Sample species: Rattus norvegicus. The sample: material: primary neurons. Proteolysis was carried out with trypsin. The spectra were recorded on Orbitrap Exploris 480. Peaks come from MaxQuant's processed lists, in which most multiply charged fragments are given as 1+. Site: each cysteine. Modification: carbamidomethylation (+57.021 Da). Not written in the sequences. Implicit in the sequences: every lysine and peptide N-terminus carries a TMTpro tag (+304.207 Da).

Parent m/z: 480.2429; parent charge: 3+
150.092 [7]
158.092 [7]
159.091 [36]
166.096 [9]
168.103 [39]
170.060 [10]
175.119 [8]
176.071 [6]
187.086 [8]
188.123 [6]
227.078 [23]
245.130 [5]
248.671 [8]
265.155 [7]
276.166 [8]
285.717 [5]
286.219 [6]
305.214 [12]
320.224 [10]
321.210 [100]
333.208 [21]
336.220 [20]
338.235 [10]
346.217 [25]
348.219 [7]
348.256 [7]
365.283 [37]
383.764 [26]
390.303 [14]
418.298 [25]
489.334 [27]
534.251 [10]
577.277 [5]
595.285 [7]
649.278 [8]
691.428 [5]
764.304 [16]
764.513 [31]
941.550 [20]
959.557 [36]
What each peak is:
y1-NH3	158.092
Imm-W	159.091
y1	175.119
y2	276.166
whole tag	305.214
a1	390.303
b1	418.298
b2	489.334
y4	534.251
y5	649.278
y6	764.304
Top hit: IAWDDEETR
Posterior probability: 0.99
Close rivals: none in contention
Modifications: only the fixed ones
Chemical formula: C56[13C]7H96N14[15N]2O22
Monoisotopic mass: 1437.7061 Da
Precursor mass error: +0.6 ppm
Intensity explained: 25%
Cleavages seen: 7 of 8
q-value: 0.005
From protein: Propionyl-CoA carboxylase alpha chain, mitochondrial (Pcca, A0A8I6A8G9)
Location: 242-250
Observed mass: 1437.707 Da
Order not shown by the fragments: none